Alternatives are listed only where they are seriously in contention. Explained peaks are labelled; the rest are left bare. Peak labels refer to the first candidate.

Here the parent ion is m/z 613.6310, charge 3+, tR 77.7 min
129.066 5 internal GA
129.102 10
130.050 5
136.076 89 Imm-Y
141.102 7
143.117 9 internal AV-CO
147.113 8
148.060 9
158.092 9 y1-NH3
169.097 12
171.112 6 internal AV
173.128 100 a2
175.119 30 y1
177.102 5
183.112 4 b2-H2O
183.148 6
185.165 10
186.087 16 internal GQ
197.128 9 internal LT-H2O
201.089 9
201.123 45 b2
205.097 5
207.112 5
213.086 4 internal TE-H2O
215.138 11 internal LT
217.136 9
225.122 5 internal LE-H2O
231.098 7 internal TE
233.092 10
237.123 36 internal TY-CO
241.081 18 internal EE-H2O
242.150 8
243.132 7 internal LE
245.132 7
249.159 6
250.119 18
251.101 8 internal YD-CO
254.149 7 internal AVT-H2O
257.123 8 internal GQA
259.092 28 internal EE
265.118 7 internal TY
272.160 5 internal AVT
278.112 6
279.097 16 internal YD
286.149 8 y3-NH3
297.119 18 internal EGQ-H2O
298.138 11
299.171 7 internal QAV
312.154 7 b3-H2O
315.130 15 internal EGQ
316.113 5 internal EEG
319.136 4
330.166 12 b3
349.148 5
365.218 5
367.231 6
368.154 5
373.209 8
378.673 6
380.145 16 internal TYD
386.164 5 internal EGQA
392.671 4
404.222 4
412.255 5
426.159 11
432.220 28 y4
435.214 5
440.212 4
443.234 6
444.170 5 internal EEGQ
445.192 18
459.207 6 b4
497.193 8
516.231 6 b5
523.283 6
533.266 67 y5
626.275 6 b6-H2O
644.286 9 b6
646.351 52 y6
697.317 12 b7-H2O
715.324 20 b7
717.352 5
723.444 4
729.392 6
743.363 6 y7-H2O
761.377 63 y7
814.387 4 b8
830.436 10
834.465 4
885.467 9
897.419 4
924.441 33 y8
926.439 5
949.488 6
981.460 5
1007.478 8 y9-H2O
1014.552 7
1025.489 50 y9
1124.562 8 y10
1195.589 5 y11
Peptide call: SLEEGQAVTYDLTEGAR
Estimated probability: 0.99
Alternative assignments: n/a
Modified residues: none | Molecular formula: C77H123N21O31 | Monoisotopic mass: 1837.8694 Da | Mass error: +1.0 ppm | Bonds covered: 13 of 16 | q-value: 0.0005 | Measured neutral mass: 1837.871 Da | Order not shown by the fragments: S1-L2, E14-A16

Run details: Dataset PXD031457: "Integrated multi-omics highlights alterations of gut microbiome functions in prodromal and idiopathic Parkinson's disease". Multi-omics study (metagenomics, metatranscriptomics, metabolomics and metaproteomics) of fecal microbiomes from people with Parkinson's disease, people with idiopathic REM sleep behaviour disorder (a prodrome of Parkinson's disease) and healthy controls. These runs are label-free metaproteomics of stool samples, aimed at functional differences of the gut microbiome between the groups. Recorded for this sample: organism: human gut metagenome; material: feces. Digestion was done with trypsin. Instrument for these spectra: Q Exactive HF.